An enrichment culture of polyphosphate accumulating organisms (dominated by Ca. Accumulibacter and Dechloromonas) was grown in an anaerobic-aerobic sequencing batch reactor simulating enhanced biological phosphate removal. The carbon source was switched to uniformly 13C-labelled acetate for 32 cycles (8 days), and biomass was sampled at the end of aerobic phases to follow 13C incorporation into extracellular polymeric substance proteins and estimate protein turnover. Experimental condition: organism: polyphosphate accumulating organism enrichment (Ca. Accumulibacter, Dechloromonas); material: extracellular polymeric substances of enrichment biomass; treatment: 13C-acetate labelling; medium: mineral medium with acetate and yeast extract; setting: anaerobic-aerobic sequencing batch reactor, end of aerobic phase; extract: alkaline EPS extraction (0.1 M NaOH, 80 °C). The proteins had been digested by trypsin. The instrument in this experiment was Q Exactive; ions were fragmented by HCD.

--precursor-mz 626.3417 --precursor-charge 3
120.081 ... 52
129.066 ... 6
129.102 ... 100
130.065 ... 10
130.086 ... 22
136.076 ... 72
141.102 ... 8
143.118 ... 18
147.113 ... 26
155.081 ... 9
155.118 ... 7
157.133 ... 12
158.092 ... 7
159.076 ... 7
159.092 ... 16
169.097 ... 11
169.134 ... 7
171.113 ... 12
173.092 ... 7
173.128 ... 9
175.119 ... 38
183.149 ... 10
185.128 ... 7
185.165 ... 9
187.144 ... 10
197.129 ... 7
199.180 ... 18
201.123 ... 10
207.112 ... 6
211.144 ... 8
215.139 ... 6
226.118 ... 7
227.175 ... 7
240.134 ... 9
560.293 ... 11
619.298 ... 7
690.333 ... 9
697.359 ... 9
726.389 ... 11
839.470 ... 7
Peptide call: RIVDGGQLLEVHAGWAR [90%]
Theoretical neutral mass: 1876.0068 Da | Mass error: -1.9 ppm | Bonds covered: 5 of 16 | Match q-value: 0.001 | Neutral mass: 1876.003 Da | Residues whose order the peaks leave open: R1-Q7, L9-V11, A13-A16
Ion assignments: 158.092 is y1-17 | 159.092 is W immonium | 175.119 is y1 | 560.293 is y5 | 697.359 is y6 | 726.389 is b7 | 839.470 is b8